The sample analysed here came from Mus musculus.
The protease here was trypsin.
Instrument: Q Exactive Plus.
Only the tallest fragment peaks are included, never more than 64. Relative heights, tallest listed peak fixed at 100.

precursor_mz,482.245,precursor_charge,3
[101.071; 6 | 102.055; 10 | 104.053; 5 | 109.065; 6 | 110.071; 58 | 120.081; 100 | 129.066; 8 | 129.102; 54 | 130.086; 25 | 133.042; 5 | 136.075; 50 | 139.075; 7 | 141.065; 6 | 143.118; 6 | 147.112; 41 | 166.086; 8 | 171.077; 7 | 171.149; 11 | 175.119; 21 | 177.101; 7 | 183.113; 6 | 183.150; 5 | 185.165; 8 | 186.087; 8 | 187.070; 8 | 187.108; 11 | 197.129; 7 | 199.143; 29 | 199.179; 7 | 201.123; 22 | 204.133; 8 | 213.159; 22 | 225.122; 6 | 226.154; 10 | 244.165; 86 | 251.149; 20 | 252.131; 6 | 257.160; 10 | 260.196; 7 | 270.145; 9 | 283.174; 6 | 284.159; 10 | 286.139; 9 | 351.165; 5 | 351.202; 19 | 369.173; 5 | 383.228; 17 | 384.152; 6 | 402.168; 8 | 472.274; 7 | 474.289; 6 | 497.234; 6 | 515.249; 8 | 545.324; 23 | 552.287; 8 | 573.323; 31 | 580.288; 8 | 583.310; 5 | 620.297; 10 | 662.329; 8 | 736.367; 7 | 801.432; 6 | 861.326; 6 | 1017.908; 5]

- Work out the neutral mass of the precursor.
  By the relation M = (m/z − 1.00728) × 3, M is 1443.713 Da.

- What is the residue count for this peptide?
  It has 13 residues.

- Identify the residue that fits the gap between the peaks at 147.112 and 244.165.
  Observed difference: 97.053. Matching residue: proline (P). Residue mass: 97.053.

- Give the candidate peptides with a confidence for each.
  * ADNTLEDITDIPK (confidence 99%)

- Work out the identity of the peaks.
  244.17 y2
129.10 y1-H2O
147.11 y1
573.32 y5
130.09 y1-NH3
102.06 E immonium
226.15 y2-H2O
187.07 b2
515.25 b5
472.27 y4
801.43 y7
384.15 b4-H2O
497.23 b5-H2O

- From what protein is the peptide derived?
  Fermitin family homolog 1 (Fermt1, P59113), residues 359 to 371.

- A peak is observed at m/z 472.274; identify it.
  m/z 472.274 is identified as y4, representing the last 4 residues (DIPK), charge 1+.